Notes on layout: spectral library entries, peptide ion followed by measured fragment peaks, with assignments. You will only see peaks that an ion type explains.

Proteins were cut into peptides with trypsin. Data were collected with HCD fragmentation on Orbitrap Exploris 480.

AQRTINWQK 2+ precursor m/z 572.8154
129.10 53 y(1)-H2O
130.09 34 y(1)-NH3
147.11 43 y(1)
159.09 71 W immonium
183.08 3 b(2)-NH3
200.10 8 b(2)
215.14 3 internal TI
257.16 13 y(2)-H2O
258.14 34 y(2)-NH3
275.17 10 y(2)
301.13 4 internal NW
315.15 6 internal WQ
342.69 4 b(6)++
356.20 7 b(3)
426.73 4 b(7)-H2O++
427.22 8 b(7)-NH3++
429.26 3 a(4)
435.73 15 b(7)++
440.23 3 b(4)-NH3
457.25 5 b(4)
461.25 9 y(3)
491.25 8 b(8)-NH3++
528.78 4 y(8)-NH3++
542.34 7 a(5)
564.30 34 precursor-NH3++
570.33 18 b(5)
575.29 5 y(4)
656.38 7 a(6)
667.35 6 b(6)-NH3
684.38 100 b(6)
789.42 5 y(6)
842.46 53 a(7)
870.46 56 b(7)
945.52 4 y(7)
970.52 21 a(8)
998.52 43 b(8)
ID confidence: firm

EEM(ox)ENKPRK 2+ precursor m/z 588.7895
129.10 15 y(1)-H2O
147.11 4 y(1)
231.10 21 a(2)
241.08 12 b(2)-H2O
243.14 3 internal NK
254.16 3 internal PR
259.08 3 internal EM(ox)-H2O
259.09 13 b(2)
277.08 9 internal EM(ox)
303.21 4 y(2)
321.71 4 y(5)++
342.13 3 b(3)-CH4SO
383.24 4 y(3)-NH3
388.12 30 b(3)-H2O
400.27 68 y(3)
406.13 7 b(3)
427.75 33 y(7)-CH4SO++
451.23 5 y(7)-NH3++
459.74 32 y(7)++
492.27 10 y(8)-CH4SO++
506.73 5 b(8)-H2O++
515.26 6 y(8)-H2O++
515.73 20 b(8)++
524.27 14 y(8)++
528.36 23 y(4)
556.79 100 precursor-CH4SO++
579.78 81 precursor-H2O++
625.38 8 y(5)-NH3
642.40 35 y(5)
754.42 5 y(6)-NH3
771.45 35 y(6)
854.48 24 y(7)-CH4SO
918.48 15 y(7)
966.46 4 b(8)-CH4SO
ID confidence: firm